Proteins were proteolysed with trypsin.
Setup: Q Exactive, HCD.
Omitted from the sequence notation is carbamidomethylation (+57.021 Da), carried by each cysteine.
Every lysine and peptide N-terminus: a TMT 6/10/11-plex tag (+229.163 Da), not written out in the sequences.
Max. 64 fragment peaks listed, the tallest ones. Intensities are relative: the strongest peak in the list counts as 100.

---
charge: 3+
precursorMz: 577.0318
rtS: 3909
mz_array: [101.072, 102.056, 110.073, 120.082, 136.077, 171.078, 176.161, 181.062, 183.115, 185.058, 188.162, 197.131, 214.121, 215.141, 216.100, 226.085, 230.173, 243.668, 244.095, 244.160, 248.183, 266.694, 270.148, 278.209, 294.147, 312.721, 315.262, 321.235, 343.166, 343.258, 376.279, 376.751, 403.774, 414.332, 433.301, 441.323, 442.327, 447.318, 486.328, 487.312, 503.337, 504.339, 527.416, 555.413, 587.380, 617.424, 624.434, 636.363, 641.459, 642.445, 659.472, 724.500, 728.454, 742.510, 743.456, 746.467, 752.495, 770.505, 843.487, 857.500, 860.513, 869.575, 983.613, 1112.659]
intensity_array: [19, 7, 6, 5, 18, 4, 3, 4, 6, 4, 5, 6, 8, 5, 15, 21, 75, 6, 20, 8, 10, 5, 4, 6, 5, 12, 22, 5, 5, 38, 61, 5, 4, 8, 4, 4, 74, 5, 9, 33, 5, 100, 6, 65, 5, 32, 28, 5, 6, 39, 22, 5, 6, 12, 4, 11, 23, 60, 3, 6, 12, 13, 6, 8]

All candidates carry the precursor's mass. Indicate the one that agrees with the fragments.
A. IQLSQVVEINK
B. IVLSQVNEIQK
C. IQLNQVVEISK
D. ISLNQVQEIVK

Choice B (IVLSQVNEIQK). Matched b and y fragment ions: 2 for A, 13 for B, 2 for C and 2 for D.

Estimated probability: 99%
Peak annotations: 101.072 is imm Q, 102.056 is imm E, 214.121 is internal VN, 216.100 is internal SQ, 226.085 is internal NE-H2O, 230.173 is whole tag, 244.095 is internal NE, 244.160 is y2-NH3++, 315.262 is a1, 343.166 is internal VNE, 343.258 is b1, 376.279 is y1, 414.332 is a2, 442.327 is b2, 486.328 is y2-H2O, 487.312 is y2-NH3, 504.339 is y2, 527.416 is a3, 555.413 is b3, 617.424 is y3, 624.434 is b4-H2O, 642.445 is b4, 728.454 is y4-H2O, 742.510 is a5, 746.467 is y4, 752.495 is b5-H2O, 770.505 is b5, 843.487 is y5-NH3, 860.513 is y5, 869.575 is b6, 983.613 is b7, 1112.659 is b8